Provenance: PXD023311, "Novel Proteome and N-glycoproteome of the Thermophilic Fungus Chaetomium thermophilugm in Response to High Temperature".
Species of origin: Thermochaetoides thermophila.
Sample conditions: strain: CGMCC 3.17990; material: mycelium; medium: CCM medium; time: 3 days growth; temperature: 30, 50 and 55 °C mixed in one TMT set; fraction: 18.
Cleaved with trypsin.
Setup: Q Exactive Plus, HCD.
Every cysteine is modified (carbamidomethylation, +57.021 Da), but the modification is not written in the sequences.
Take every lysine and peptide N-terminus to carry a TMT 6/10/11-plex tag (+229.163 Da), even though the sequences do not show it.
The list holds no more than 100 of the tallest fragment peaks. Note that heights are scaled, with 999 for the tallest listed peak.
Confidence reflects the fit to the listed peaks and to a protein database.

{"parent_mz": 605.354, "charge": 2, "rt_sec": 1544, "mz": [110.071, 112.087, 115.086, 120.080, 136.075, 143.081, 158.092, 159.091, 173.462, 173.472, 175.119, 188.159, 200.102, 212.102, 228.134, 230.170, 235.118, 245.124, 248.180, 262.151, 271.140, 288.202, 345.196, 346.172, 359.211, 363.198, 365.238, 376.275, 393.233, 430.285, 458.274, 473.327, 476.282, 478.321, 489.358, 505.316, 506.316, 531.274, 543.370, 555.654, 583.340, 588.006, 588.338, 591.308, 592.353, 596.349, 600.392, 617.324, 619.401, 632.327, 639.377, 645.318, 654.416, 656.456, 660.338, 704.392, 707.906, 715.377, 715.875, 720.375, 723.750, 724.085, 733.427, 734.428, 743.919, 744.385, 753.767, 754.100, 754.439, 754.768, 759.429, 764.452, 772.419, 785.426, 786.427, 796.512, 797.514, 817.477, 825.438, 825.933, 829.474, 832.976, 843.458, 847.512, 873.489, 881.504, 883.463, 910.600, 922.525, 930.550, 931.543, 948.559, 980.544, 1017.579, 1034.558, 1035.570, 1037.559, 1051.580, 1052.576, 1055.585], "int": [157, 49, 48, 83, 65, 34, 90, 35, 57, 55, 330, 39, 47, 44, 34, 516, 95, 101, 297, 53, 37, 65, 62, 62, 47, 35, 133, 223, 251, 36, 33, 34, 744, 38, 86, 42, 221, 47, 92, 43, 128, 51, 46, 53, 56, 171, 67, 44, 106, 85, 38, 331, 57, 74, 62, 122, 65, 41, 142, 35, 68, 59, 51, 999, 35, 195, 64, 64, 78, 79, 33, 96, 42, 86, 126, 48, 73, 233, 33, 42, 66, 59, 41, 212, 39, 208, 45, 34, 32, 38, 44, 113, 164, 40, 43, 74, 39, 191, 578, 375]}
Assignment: YIIDLTSR (near certain)
Modified residues: only the fixed ones; Formula: C52[13C]4H93N12[15N]O16; Calculated mass: 1208.6968 Da; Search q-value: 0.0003; Protein's organism: Chaetomium thermophilum
Fragment ions:
mz,ion
112.09,immonium R-17
136.08,immonium Y
158.09,y1-17
175.12,y1
230.17,intact tag
245.12,y2-17
262.15,y2
346.17,y3-17
363.20,y3
365.24,a1
393.23,b1
458.27,y4-18
476.28,y4
478.32,a2
506.32,b2
591.31,y5
596.35,precursor-18^2
619.40,b3
704.39,y6
734.43,b4
817.48,y7
847.51,b5
930.55,b6-18
948.56,b6
1017.58,b7-18